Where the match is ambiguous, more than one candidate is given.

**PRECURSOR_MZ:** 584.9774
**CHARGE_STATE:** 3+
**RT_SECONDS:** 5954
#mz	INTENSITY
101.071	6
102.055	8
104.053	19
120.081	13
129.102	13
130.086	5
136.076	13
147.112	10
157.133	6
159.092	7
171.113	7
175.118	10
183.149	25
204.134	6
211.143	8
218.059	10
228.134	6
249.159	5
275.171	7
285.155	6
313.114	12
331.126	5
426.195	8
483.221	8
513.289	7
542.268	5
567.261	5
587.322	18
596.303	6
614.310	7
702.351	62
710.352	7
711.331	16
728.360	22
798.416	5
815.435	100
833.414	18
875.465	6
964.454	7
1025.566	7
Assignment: ESNLGLNPIIDGQNLR
Match confidence: 0.90
Modified residues: none
Formula: C74H125N23O26
Theoretical neutral mass: 1751.9166 Da
Error: -3.6 ppm
Explained intensity: 70%
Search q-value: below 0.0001
Interpreted peaks:
- 101.07: Imm-Q
- 102.06: a1
- 171.11: int LG
- 175.12: y1
- 183.15: int PI-CO
- 211.14: int PI
- 228.13: int NL
- 285.16: int NLG
- 313.11: b3-H2O
- 331.13: b3
- 426.20: b4-H2O
- 483.22: b5-H2O
- 513.29: y9 2+
- 587.32: y5
- 596.30: b6-H2O
- 614.31: b6
- 702.35: y6
- 710.35: b7-H2O
- 711.33: b7-NH3
- 728.36: b7
- 798.42: y7-NH3
- 815.44: y7
- 1025.57: y9

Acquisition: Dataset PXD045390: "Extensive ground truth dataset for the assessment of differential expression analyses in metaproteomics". enzyme=trypsin. Tandem mass spectra were obtained on Orbitrap Exploris 480 by means of HCD fragmentation.